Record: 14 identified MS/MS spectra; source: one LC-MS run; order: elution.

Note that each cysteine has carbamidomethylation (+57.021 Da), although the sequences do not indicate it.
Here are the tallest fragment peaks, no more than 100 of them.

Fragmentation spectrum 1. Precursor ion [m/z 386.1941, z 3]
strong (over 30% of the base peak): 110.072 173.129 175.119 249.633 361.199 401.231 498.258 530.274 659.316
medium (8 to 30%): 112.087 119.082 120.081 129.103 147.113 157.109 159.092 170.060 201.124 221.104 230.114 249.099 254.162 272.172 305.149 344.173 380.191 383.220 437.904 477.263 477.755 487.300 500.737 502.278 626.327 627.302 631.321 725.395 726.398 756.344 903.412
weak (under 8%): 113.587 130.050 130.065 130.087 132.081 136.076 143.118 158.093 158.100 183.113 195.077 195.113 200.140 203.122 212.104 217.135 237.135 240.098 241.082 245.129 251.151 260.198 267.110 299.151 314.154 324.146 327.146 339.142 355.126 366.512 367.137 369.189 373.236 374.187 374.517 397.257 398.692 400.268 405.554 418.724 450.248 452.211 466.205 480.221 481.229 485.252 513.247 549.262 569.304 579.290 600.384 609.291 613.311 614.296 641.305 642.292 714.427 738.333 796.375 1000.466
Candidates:
1. RPFEEHWR - 99%
Cleavages seen: 7 of 7
Fragment assignments:
175.119 y1 +R
361.199 y2 +W
498.258 y3 +H
249.633 y3++
627.302 y4 +E
314.154 y4++
756.344 y5 +E
903.412 y6 +F
452.211 y6++
1000.466 y7 +P
500.737 y7++
254.162 b2 +RP
401.231 b3 +F
530.274 b4 +E
659.316 b5 +E
796.375 b6 +H
398.692 b6++
157.109 y1-H2O
158.093 y1-NH3
344.173 y2-NH3
481.229 y3-NH3
609.291 y4-H2O
305.149 y4-H2O++
738.333 y5-H2O
237.135 b2-NH3
383.220 b3-H2O
513.247 b4-NH3
641.305 b5-H2O
642.292 b5-NH3
373.236 a3
502.278 a4
631.321 a5
380.191 precursor-H2O+++
217.135 PF-CO internal
245.129 PF internal
249.099 EH-H2O internal
267.110 EH internal
324.146 HW internal
110.072 immonium H
112.087 immonium R-NH3
120.081 immonium F
159.092 immonium W
Likely co-fragmented peptide: SLTQVGGDHIK/3 at m/z 385.54, with y1 147.113, b2 201.124, y2 260.198, y3 397.257, y5 569.304, y6 626.327, y7 725.395

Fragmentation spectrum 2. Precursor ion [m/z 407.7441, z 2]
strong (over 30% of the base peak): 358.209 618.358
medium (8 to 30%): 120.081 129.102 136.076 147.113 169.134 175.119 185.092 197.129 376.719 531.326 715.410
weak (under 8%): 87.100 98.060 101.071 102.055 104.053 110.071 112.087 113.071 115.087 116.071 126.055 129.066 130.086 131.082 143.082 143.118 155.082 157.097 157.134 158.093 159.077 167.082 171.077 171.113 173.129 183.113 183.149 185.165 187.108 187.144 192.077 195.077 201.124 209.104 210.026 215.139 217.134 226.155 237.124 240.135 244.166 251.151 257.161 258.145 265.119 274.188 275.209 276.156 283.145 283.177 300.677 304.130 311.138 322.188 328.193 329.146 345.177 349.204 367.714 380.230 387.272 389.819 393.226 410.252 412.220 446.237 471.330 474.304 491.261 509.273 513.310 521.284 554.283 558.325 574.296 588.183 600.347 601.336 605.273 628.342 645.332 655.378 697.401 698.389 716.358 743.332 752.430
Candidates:
1. VPSGSLVR - 99%
Cleavages seen: 7 of 7
Fragment assignments:
175.119 y1 +R
274.188 y2 +V
387.272 y3 +L
474.304 y4 +S
531.326 y5 +G
618.358 y6 +S
715.410 y7 +P
358.209 y7++
197.129 b2 +VP
158.093 y1-NH3
257.161 y2-NH3
513.310 y5-H2O
600.347 y6-H2O
601.336 y6-NH3
300.677 y6-H2O++
697.401 y7-H2O
698.389 y7-NH3
349.204 y7-H2O++
169.134 a2
157.097 PS-CO internal
167.082 PS-H2O internal
173.129 SL-CO internal
183.113 SL-H2O internal
185.092 PS internal
201.124 SL internal
240.135 GSL-H2O internal
258.145 GSL internal
329.146 PSGS internal
345.177 SGSL internal
112.087 immonium R-NH3

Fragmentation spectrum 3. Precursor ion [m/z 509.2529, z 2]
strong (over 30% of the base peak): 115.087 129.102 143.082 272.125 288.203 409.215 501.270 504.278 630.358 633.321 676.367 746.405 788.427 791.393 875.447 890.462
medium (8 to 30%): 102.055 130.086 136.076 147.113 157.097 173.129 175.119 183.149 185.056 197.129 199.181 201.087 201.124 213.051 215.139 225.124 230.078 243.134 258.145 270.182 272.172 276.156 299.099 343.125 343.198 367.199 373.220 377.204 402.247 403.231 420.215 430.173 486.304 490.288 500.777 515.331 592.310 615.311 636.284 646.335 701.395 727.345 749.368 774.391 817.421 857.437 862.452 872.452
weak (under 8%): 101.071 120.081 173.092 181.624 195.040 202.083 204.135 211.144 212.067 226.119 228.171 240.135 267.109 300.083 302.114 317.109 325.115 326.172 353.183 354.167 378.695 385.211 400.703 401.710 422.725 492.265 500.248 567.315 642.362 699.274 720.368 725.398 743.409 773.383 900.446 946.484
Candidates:
1. DNSADINLR - 99%
Cleavages seen: 7 of 8; From protein: Glucose-6-phosphate isomerase (GPI, P50309)
Fragment assignments:
175.119 y1 +R
288.203 y2 +L
402.247 y3 +N
515.331 y4 +I
630.358 y5 +D
701.395 y6 +A
788.427 y7 +S
230.078 b2 +DN
317.109 b3 +S
212.067 b2-H2O
213.051 b2-NH3
299.099 b3-H2O
300.083 b3-NH3
202.083 a2
500.248 precursor-H2O++
Likely co-fragmented peptide: KVDWLTEK/2 at m/z 509.78, with y1 147.113, b2 228.171, y2 276.156, b3 343.198, y3 377.204, y4 490.288, b5 642.362, y5 676.367, b6 743.409, y6 791.393, b7 872.452, y7 890.462

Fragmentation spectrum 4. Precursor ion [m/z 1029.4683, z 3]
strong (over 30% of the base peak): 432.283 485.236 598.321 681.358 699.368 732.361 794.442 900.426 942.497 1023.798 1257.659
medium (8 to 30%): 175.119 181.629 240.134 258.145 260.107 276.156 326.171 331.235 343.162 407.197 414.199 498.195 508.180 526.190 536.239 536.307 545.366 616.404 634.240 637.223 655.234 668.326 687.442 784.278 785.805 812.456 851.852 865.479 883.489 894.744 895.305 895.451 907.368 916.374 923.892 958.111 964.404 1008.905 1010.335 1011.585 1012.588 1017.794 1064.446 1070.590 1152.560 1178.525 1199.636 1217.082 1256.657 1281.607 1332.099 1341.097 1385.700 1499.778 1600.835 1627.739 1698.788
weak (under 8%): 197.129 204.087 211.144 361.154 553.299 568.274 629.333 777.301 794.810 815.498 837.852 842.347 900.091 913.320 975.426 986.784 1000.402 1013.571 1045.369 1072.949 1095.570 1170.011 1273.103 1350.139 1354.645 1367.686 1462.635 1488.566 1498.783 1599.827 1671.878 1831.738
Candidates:
1. ESGDHEEEDKEMATLEGEKPLPVEMEK - 99%
Cleavages seen: 15 of 26
Fragment assignments:
276.156 y2 +EK
407.197 y3 +M
536.239 y4 +E
732.361 y6 +PV
942.497 y8 +PL
1070.590 y9 +K
1199.636 y10 +E
1256.657 y11 +G
1385.700 y12 +E
1498.783 y13 +L
1599.827 y14 +T
526.190 b5
655.234 b6 +E
784.278 b7 +E
913.320 b8 +E
794.810 b14++
1008.905 b18++
1072.949 b19++ +K
258.145 y2-H2O
260.107 y4-NH3++
1367.686 y12-H2O
508.180 b5-H2O
637.223 b6-H2O
895.305 b8-H2O
1010.335 b9-H2O
634.240 b11-H2O++
785.805 b14-H2O++
842.347 b15-H2O++
1064.446 b19-NH3++
1332.099 b24-NH3++
498.195 a5
1023.798 precursor-NH3+++
326.171 PVE internal
536.307 PLPVE internal
1257.659 y11 M+1
1499.778 y13 M+1
1600.835 y14 M+1

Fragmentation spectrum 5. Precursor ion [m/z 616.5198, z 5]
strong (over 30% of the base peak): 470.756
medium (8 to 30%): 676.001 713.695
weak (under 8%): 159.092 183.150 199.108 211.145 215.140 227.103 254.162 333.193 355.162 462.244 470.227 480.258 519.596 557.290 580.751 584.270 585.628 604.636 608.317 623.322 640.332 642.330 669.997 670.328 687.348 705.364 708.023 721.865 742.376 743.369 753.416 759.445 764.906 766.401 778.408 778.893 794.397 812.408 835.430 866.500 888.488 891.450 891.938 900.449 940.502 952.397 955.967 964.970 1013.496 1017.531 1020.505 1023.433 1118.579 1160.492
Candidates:
1. IPEQSVVLLHACAHNPTGVDPRPEQWK - 90%
Cleavages seen: 10 of 26
Fragment assignments:
333.193 y2 +WK
687.348 y5 +PEQ
940.502 y7 +PR
470.756 y7++
705.364 y12++
211.145 b2 +IP
753.416 b7
866.500 b8 +L
778.408 b14++
835.430 b15++ +N
557.290 b15+++
623.322 b17+++ +PT
642.330 b18+++ +G
713.695 b20+++ +VD
670.328 y5-NH3
462.244 y7-NH3++
183.150 a2
199.108 PT internal
227.103 PE internal
254.162 PR internal
355.162 PEQ internal
470.227 PTGVD internal
480.258 PRPE internal
608.317 PRPEQ internal
640.332 PEQSVV internal
794.397 PRPEQW internal
159.092 immonium W

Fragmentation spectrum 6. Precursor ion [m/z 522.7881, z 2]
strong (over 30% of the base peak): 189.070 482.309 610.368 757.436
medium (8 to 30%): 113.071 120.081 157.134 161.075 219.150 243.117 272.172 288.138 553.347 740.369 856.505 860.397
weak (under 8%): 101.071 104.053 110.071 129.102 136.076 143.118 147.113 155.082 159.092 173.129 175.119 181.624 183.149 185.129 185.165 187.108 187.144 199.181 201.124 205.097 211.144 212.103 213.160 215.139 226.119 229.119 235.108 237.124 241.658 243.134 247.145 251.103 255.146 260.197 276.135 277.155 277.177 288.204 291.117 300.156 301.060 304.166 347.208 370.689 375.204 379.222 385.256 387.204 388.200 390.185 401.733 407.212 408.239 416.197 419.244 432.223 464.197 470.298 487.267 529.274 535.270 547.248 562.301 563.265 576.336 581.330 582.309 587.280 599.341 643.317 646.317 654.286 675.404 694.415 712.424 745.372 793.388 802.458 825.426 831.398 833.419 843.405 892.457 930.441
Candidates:
1. GMVFGAPIPR - 99%
Cleavages seen: 8 of 9
Fragment assignments:
175.119 y1 +R
272.172 y2 +P
385.256 y3 +I
482.309 y4 +P
553.347 y5 +A
277.177 y5++
610.368 y6 +G
757.436 y7 +F
379.222 y7++
856.505 y8 +V
189.070 b2 +GM
288.138 b3 +V
563.265 b6 +FGA
255.146 y2-NH3
161.075 a2
535.270 a6
183.149 PI-CO internal
205.097 FG internal
211.144 PI internal
219.150 VF-CO internal
226.119 GAP internal
247.145 VF internal
276.135 FGA internal
304.166 VFG internal
375.204 VFGA internal
104.053 immonium M
120.081 immonium F
Likely co-fragmented peptide: ELKIDIIPNPQER/3 at m/z 522.30, with b2 243.134, y3 432.223, y4 529.274, b5 599.341, y5 643.317, b6 712.424, y6 740.369

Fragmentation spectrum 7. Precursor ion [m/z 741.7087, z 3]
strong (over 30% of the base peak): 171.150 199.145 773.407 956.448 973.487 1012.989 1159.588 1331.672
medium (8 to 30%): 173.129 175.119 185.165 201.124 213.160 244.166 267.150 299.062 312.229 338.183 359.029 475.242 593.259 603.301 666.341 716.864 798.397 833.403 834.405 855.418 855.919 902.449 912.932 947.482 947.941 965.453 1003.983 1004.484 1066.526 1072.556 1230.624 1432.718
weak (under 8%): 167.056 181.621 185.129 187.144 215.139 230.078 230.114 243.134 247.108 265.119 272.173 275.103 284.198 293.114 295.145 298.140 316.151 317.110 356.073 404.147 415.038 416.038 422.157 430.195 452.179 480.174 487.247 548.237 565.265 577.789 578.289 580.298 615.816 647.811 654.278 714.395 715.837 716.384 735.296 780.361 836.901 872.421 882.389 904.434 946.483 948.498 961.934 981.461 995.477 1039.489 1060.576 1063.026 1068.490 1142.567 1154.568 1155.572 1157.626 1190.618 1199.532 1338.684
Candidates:
1. VVLSDNYTTASVAEGLQHYR - 99%
Cleavages seen: 18 of 19
Fragment assignments:
175.119 y1 +R
338.183 y2 +Y
475.242 y3 +H
603.301 y4 +Q
716.384 y5 +L
773.407 y6 +G
902.449 y7 +E
973.487 y8 +A
487.247 y8++
1072.556 y9 +V
1159.588 y10 +S
580.298 y10++
1230.624 y11 +A
615.816 y11++
1331.672 y12 +T
666.341 y12++
1432.718 y13 +T
716.864 y13++
798.397 y14++ +Y
855.418 y15++ +N
912.932 y16++ +D
956.448 y17++ +S
1012.989 y18++ +L
199.145 b2 +VV
312.229 b3 +L
1142.567 y10-NH3
947.941 y17-NH3++
1003.983 y18-H2O++
1004.484 y18-NH3++
171.150 a2
173.129 LS-CO internal
185.165 VL-CO internal
201.124 LS internal
213.160 VL internal
230.078 DN internal
247.108 YT-H2O internal
265.119 YT internal
298.140 LSD-H2O internal
316.151 LSD internal
317.110 SDN internal
430.195 LSDN internal
480.174 SDNY internal
855.919 y15++ M+1

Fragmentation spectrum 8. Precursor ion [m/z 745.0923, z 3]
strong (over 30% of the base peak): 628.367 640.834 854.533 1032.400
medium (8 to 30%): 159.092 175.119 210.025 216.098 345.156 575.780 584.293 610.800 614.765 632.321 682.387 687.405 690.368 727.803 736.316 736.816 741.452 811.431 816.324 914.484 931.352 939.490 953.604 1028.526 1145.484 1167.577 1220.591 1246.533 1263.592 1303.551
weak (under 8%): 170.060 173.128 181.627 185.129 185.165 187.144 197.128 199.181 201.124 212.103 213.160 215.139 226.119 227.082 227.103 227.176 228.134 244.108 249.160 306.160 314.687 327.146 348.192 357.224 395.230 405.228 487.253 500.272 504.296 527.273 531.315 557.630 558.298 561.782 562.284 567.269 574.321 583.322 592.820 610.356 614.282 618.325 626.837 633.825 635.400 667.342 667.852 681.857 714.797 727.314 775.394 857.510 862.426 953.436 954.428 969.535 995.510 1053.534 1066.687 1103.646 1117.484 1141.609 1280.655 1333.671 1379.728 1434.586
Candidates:
1. SLRPEVEQNNLVLIPPSLSK - 99%
Cleavages seen: 13 of 19
Fragment assignments:
531.315 y5
628.367 y6 +P
314.687 y6++
741.452 y7 +I
854.533 y8 +L
953.604 y9 +V
1066.687 y10 +L
201.124 b2 +SL
357.224 b3 +R
583.322 b5 +PE
682.387 b6 +V
811.431 b7 +E
939.490 b8 +Q
1053.534 b9 +N
527.273 b9++
1167.577 b10 +N
584.293 b10++
1280.655 b11 +L
640.834 b11++
1379.728 b12 +V
690.368 b12++
610.356 y6-H2O
575.780 b10-NH3++
632.321 b11-NH3++
681.857 b12-NH3++
173.128 a2
185.165 LV-CO internal
199.181 LI-CO internal
213.160 LV internal
227.103 PE internal
227.176 LI internal
228.134 NL internal
395.230 IPPS internal

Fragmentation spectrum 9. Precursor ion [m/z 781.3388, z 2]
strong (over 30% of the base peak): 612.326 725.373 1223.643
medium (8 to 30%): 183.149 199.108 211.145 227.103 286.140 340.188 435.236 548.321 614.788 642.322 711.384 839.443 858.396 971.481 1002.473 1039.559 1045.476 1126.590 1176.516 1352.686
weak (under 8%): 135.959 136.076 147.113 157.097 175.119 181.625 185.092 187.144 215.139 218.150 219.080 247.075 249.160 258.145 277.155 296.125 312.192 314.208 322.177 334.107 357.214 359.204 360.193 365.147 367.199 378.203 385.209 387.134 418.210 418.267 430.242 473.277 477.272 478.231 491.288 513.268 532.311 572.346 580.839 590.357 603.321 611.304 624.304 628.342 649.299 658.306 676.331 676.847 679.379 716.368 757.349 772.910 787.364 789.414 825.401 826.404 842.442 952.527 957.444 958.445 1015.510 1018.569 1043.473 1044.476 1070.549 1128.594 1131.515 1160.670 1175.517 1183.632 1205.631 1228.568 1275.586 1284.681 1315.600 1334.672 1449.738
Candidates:
1. MDSPECYFNSLAK - 90%
Cleavages seen: 10 of 12
Fragment assignments:
147.113 y1 +K
218.150 y2 +A
418.267 y4 +SL
532.311 y5 +N
679.379 y6 +F
842.442 y7 +Y
1002.473 y8 +C
1131.515 y9 +E
1228.568 y10 +P
614.788 y10++
1315.600 y11 +S
658.306 y11++
247.075 b2 +MD
334.107 b3 +S
314.208 y3-NH3
649.299 y11-H2O++
219.080 a2
136.076 immonium Y
Likely co-fragmented peptide: LPEPSSLQYLPYR/2 at m/z 781.92, with y1 175.119, b2 211.145, b3 340.188, y3 435.236, y4 548.321, b6 611.304, y5 711.384, y6 839.443, y7 952.527, b9 1015.510, y8 1039.559, y9 1126.590, b10 1128.594, y10 1223.643, y11 1352.686, y12 1449.738

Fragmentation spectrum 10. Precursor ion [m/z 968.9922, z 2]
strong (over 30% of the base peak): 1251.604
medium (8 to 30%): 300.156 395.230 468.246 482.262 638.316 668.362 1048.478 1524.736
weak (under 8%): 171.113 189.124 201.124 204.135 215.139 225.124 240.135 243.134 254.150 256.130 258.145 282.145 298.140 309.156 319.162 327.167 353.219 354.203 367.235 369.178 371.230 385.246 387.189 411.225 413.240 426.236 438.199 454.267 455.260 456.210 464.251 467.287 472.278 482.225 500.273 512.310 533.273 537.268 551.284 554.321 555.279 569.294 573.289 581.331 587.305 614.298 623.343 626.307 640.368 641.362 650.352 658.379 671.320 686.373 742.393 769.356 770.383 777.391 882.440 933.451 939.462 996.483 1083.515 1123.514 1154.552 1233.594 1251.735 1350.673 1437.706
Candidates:
1. ELGLSSVPASGGLMGVYDGK - 99%
Cleavages seen: 16 of 19; From protein: Prenylcysteine oxidase 1 (Pcyox1, G3HXK8)
Fragment assignments:
204.135 y2 +GK
319.162 y3 +D
482.225 y4 +Y
638.316 y6 +GV
769.356 y7 +M
882.440 y8 +L
939.462 y9 +G
996.483 y10 +G
1083.515 y11 +S
1154.552 y12 +A
1251.604 y13 +P
626.307 y13++
1350.673 y14 +V
1437.706 y15 +S
1524.736 y16 +S
243.134 b2 +EL
300.156 b3 +G
413.240 b4 +L
500.273 b5 +S
587.305 b6 +S
686.373 b7 +V
1233.594 y13-H2O
225.124 b2-H2O
282.145 b3-H2O
395.230 b4-H2O
482.262 b5-H2O
569.294 b6-H2O
668.362 b7-H2O
215.139 a2
385.246 a4
472.278 a5
658.379 a7
171.113 LG internal
201.124 LS internal
240.135 GLS-H2O internal
256.130 PAS internal
258.145 GLS internal
371.230 LGLS internal

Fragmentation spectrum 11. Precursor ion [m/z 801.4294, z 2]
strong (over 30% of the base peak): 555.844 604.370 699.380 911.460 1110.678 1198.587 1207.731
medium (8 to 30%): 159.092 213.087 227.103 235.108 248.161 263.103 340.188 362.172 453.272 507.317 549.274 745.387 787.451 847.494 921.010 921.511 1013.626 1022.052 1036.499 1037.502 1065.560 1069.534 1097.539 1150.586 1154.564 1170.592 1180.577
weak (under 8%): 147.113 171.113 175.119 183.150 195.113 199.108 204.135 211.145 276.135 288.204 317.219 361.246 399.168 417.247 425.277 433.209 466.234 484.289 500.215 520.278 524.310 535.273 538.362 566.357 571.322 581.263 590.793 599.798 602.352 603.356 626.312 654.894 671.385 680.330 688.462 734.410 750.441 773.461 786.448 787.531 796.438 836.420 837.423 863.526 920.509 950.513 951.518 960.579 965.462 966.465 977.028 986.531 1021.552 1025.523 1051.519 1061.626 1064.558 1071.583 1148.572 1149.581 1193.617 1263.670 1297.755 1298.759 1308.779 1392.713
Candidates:
1. IPELLAEGVVDSMTK - 90%
Cleavages seen: 11 of 14; From protein: Leukocyte elastase inhibitor (Serpinb1, G3GWX6)
Fragment assignments:
147.113 y1 +K
248.161 y2 +T
466.234 y4 +SM
581.263 y5 +D
680.330 y6 +V
836.420 y8 +GV
965.462 y9 +E
1036.499 y10 +A
1149.581 y11 +L
211.145 b2 +IP
340.188 b3 +E
453.272 b4 +L
566.357 b5 +L
362.172 y3-NH3
183.150 a2
425.277 a4
538.362 a5

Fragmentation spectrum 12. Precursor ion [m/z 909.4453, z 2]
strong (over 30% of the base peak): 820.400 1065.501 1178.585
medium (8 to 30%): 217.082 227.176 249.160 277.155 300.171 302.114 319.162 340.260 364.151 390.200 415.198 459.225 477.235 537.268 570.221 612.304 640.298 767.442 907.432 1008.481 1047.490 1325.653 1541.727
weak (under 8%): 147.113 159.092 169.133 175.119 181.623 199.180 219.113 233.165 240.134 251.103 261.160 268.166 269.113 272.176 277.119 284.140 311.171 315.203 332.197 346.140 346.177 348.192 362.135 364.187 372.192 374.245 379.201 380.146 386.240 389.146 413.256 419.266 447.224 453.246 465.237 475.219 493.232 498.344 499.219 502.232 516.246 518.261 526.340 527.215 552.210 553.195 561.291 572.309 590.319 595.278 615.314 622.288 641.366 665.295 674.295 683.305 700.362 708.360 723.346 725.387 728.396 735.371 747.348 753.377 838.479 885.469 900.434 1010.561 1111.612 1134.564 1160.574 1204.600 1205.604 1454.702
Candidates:
1. LYSEFLGTSPWFAGDK - 99%
Cleavages seen: 13 of 15
Fragment assignments:
147.113 y1 +K
319.162 y3 +GD
390.200 y4 +A
537.268 y5 +F
723.346 y6 +W
820.400 y7 +P
907.432 y8 +S
1008.481 y9 +T
1065.501 y10 +G
1178.585 y11 +L
1325.653 y12 +F
1454.702 y13 +E
1541.727 y14 +S
277.155 b2 +LY
364.187 b3 +S
493.232 b4 +E
640.298 b5 +F
753.377 b6 +L
372.192 y4-H2O
1047.490 y10-H2O
1160.574 y11-H2O
346.177 b3-H2O
475.219 b4-H2O
622.288 b5-H2O
735.371 b6-H2O
249.160 a2
465.237 a4
612.304 a5
725.387 a6
900.434 precursor-H2O++
217.082 SE internal
233.165 FL-CO internal
251.103 YS internal
261.160 FL internal
277.119 EF internal
284.140 PW internal
346.140 SEF-H2O internal
362.135 YSE-H2O internal
364.151 SEF internal
380.146 YSE internal
447.224 EFLG internal
477.235 SEFL internal
527.215 YSEF internal
674.295 PWFAGD internal
159.092 immonium W
Likely co-fragmented peptide: AFLADPSAFAAAAPVAAATTAAPAAAAAPAK/3 at m/z 908.82, with b2 219.113, y3 315.203, b3 332.197, y4 386.240, b5 518.261, b6 615.314, y9 767.442, y10 838.479, y12 1010.561, y13 1111.612, b13 1204.600

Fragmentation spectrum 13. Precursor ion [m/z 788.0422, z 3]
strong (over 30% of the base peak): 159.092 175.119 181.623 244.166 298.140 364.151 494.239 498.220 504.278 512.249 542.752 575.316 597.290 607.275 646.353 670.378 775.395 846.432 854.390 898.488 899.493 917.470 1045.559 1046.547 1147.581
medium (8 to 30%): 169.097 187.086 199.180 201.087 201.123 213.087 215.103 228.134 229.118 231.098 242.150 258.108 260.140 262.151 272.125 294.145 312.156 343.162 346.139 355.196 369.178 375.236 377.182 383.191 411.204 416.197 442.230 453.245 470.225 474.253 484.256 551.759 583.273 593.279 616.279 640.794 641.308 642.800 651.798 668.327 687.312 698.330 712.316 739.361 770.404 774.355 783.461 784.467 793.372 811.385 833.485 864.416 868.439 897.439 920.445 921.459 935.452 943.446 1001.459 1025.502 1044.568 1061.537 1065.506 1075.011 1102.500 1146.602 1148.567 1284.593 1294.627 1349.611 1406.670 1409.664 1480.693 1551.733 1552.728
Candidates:
1. [Acetyl]-ATPAEAEVAADFTEAAEAAELSR - 99%
Cleavages seen: 18 of 22; From protein: Dynein axonemal assembly factor 5 (Dnaaf5, A0A8C2M281)
Fragment assignments:
175.119 y1 +R
262.151 y2 +S
375.236 y3 +L
504.278 y4 +E
575.316 y5 +A
646.353 y6 +A
775.395 y7 +E
846.432 y8 +A
917.470 y9 +A
1294.627 y12 +FTE
1409.664 y13 +D
1480.693 y14 +A
1551.733 y15 +A
215.103 b2 +[Acetyl]-AT
312.156 b3 +P
383.191 b4 +A
583.273 b6 +EA
712.316 b7 +E
811.385 b8 +V
1065.506 y21-H2O++
294.145 b3-H2O
793.372 b8-H2O
864.416 b9-H2O
935.452 b10-H2O
355.196 a4
258.108 AAD internal
272.125 AEA internal
298.140 PAE internal
343.162 AAEA internal
346.139 DFT-H2O internal
364.151 DFT internal
369.178 PAEA internal
498.220 PAEAE internal
597.290 PAEAEV internal
1552.728 y15 M+1
Likely co-fragmented peptide: QLWTFDLPVTEPK/2 at m/z 787.42, with b2 242.150, y2 244.166, y4 474.253, y6 670.378, y7 783.461, y8 898.488, y9 1045.559, y10 1146.602

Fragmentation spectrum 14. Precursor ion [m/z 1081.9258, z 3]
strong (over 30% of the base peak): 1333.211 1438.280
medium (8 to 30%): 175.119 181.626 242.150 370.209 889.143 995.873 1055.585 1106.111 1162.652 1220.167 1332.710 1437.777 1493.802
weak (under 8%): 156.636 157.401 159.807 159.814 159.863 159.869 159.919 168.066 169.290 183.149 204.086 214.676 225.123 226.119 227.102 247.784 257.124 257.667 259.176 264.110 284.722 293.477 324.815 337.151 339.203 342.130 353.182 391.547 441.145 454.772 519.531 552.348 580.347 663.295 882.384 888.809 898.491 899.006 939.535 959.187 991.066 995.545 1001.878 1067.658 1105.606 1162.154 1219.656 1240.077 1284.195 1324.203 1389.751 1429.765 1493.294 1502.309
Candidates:
1. LQQPLPEDLTEALASGVILCQLANQLRPR - 90%
Cleavages seen: 8 of 28
Fragment assignments:
175.119 y1 +R
1105.606 y20++
1162.154 y21++ +L
1219.656 y22++ +D
1284.195 y23++ +E
1332.710 y24++ +P
1437.777 y26++ +PL
242.150 b2 +LQ
370.209 b3 +Q
580.347 b5 +PL
1324.203 y24-NH3++
1493.294 y27-NH3++
225.123 b2-NH3
353.182 b3-NH3
552.348 a5
339.203 QPL internal
342.130 PED internal
1162.652 y21++ M+1
1220.167 y22++ M+1
1493.802 y27-NH3++ M+1

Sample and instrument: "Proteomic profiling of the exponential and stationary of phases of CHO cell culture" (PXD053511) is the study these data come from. The sample was obtained from Cricetulus griseus. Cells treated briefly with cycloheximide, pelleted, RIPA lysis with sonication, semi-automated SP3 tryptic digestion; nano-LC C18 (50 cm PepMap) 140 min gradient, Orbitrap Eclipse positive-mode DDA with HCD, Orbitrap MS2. Recorded for this sample: strain: CHO-K1GS (non-antibody producing); material: cell pellet; medium: CD FortiCHO with 4 mM L-glutamine; treatment: cycloheximide before harvest; dose: 100 µg/ml for 5 min; time: 96 h (exponential phase). The protease used was trypsin. Spectra from Orbitrap Eclipse, fragmentation method HCD.